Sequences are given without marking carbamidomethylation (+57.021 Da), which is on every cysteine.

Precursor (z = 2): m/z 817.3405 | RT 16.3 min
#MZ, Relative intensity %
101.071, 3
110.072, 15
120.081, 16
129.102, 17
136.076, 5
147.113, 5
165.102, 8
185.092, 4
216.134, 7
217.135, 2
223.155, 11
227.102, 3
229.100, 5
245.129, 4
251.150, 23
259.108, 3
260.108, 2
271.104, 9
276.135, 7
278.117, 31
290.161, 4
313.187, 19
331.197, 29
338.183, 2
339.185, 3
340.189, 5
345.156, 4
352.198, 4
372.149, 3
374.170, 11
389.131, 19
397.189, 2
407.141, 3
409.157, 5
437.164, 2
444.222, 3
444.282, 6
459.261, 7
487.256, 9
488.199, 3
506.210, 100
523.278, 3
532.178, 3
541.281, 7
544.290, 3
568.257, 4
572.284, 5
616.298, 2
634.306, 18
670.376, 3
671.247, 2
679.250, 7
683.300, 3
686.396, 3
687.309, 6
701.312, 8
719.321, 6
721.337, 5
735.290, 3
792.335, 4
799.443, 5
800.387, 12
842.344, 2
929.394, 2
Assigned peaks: [(101.071, "immonium Q"), (110.072, "immonium H"), (120.081, "immonium F"), (259.108, "b2-NH3"), (271.104, "y2"), (276.135, "b2"), (372.149, "y3"), (532.178, "y4"), (679.250, "y5"), (735.290, "y12-NH3^2+"), (792.335, "y6"), (842.344, "b7"), (929.394, "y7")]
Match: FQQDDAHIFCTHD (0.90)
Modifications: only the fixed ones | Molecular formula: C70H96N20O24S | Error: +2.3 ppm | Share of listed intensity explained: 14% | Backbone bonds with an ion: 7 of 12 | Measured neutral mass: 1632.666 Da | Residues whose order the peaks leave open: F1-Q2, Q3-A6, H12-D13

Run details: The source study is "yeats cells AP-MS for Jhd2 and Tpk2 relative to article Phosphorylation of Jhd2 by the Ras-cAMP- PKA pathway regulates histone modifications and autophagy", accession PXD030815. The sample analysed here came from Saccharomyces cerevisiae. Recorded for this sample: material: affinity-purified protein complexes from cell lysate; medium: YPD rich medium; time: grown to OD600 1.0; extract: anti-FLAG or IgG bead affinity purification, on-bead trypsin digest. Digestion protease: trypsin. The instrument in this experiment was Q Exactive HF; ions were fragmented by HCD.